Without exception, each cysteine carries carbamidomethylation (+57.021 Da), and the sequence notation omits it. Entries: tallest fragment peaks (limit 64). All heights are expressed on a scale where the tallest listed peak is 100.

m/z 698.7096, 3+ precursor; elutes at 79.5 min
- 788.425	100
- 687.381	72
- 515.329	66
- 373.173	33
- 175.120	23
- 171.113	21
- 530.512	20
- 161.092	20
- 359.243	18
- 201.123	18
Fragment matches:
ion	m/z
y1	175.120
y3	359.243
y5	515.329
y7	687.381
y8	788.425
b4-H2O	373.173
a2	161.092
internal VT	201.123
Proposed peptides:
1. STTTIVTFPTGTVTGDGVIAR	probable
PTMs: none | Chemical formula: C91H152N24O32 | Calculated monoisotopic mass: 2093.1004 Da | Precursor mass error: +3.1 ppm | Share of listed intensity explained: 90% | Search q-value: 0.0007 | Measured neutral mass: 2093.107 Da

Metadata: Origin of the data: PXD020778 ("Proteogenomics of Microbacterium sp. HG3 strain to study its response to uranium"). Organism(s): Microbacterium sp. Sample details: strain: HG3. The protease used was trypsin. These spectra were measured on Q Exactive HF.